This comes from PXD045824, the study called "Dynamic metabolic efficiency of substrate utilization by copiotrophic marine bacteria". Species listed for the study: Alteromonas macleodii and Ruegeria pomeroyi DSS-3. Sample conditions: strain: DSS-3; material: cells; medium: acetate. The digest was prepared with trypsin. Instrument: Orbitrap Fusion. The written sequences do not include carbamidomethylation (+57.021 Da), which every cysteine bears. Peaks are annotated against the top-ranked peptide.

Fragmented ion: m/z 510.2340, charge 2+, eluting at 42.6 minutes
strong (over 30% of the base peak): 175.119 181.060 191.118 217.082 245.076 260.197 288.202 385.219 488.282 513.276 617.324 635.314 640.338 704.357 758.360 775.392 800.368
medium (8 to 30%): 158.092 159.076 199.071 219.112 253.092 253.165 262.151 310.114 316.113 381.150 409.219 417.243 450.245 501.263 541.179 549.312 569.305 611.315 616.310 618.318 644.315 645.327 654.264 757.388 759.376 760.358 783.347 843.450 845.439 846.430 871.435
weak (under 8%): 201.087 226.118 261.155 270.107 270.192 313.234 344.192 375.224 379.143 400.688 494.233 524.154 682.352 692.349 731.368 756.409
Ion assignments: 175.119 y1 +R | 288.202 y2 +I | 417.243 y3 +E | 488.282 y4 +A | 617.324 y5 +E | 704.357 y6 +S | 775.392 y7 +A | 245.076 b2 +DE | 316.113 b3 +A | 158.092 y1-NH3 | 270.192 y2-H2O | 757.388 y7-H2O | 758.360 y7-NH3 | 217.082 a2 | 159.076 internal-AS | 201.087 internal-EA
Candidates, best first:
1) DEASEAEIR - 99%
Modifications: none; Precursor mass error: -3.2 ppm; Bonds covered: 7 of 8; Species: Ruegeria pomeroyi